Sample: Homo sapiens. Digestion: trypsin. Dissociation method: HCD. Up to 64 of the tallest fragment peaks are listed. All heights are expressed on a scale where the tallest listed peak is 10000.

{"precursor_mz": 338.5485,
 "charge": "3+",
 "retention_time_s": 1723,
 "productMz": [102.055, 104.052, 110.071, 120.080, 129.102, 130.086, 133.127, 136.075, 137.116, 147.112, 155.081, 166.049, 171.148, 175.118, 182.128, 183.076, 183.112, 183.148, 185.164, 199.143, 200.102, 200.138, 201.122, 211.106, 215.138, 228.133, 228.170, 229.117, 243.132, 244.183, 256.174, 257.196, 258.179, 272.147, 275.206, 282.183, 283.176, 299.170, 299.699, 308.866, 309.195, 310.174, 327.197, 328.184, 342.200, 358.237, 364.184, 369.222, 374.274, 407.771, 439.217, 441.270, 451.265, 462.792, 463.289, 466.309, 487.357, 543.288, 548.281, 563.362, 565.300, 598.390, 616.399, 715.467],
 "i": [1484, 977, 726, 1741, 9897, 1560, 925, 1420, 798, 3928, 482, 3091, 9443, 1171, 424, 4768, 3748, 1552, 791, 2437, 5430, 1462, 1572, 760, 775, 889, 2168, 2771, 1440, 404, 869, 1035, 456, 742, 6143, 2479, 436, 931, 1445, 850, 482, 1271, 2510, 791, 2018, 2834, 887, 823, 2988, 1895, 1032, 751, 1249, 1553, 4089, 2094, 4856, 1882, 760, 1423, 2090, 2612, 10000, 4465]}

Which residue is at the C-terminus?
That is lysine (K).

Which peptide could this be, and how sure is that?
AQVVELVKK, high

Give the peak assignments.
- imm(E), 102.06
- y1-H2O, 129.10
- y1-NH3, 130.09
- y1, 147.11
- int VV-CO, 171.15
- b2-NH3, 183.08
- int VV, 199.14
- b2, 200.10
- int QV-CO, 200.14
- int VE-CO, 201.12
- int VE-H2O, 211.11
- int EL-CO, 215.14
- int QV, 228.13
- int VK, 228.17
- int VE, 229.12
- int EL, 243.13
- y4 2+, 244.18
- y2-H2O, 257.20
- y2-NH3, 258.18
- y2, 275.21
- b3, 299.17
- y5-H2O 2+, 299.70
- int VVE-H2O, 310.17
- int VVE, 328.18
- int VEL, 342.20
- y6 2+, 358.24
- y3, 374.27
- y7 2+, 407.77
- int VVEL, 441.27
- y8-H2O 2+, 462.79
- y8-NH3 2+, 463.29
- y4, 487.36
- y5-H2O, 598.39
- y5, 616.40
- y6, 715.47